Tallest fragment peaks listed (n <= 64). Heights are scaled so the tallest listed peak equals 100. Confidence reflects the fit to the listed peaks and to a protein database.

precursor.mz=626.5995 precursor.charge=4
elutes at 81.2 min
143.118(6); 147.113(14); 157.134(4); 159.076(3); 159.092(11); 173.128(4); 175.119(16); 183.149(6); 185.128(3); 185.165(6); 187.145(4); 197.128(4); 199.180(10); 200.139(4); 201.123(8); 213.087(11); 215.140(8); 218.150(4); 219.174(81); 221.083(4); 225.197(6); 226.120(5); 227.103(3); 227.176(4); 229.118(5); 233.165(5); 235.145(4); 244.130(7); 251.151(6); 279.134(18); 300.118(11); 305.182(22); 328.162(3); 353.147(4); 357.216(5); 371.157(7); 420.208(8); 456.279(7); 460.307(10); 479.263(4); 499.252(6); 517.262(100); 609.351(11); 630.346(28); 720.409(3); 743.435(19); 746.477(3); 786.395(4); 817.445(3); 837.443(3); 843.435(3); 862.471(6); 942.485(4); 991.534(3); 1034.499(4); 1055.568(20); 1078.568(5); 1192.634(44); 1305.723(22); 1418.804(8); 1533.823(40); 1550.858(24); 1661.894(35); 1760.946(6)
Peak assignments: y1 +K 147.113, y2 +A 218.150, y3 +S 305.182, y4 +D 420.208, y5 +P 517.262, y6 +I 630.346, y7 +L 743.435, b2 +KD 244.130, b3 +I 357.216, b4 +V 456.279, b7 +TNN(deam) 786.395, b8 +G 843.435, b9 +V 942.485, b10 +I 1055.568, b11 +H 1192.634, b12 +L 1305.723, b13 +I 1418.804, b14 +D 1533.823, b15 +Q 1661.894, b16 +V 1760.946, y2-H2O 200.139, y2-NH3 201.123, y5-H2O 499.252, b2-H2O 226.120, b2-NH3 227.103, SA internal 159.076, LI-CO internal 199.180, PD internal 213.087, LI internal 227.176, DI internal 229.118, IH internal 251.151, PDS internal 300.118, PDSA internal 371.157, HLID internal 479.263
What it could be:
  KDIVTNN(deam)GVIHLIDQVLIPDSAK - 80%
  KDIVTN(deam)NGVIHLIDQVLIPDSAK - 15%
These differ only in where the modification sits.
Protein: Periostin (POSTN, Q15063) | Location: 349-371 | Protein's organism: Homo sapiens | Measured neutral mass: 2502.369 Da

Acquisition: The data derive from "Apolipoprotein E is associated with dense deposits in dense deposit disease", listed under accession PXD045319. The sample comes from Homo sapiens. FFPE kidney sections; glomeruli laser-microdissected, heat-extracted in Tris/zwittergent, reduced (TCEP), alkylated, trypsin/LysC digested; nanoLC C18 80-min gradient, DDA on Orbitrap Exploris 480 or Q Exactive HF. Conditions of this sample: material: laser-microdissected glomeruli (FFPE kidney biopsy); clinical group: dense deposit disease. Enzyme used for proteolysis: trypsin.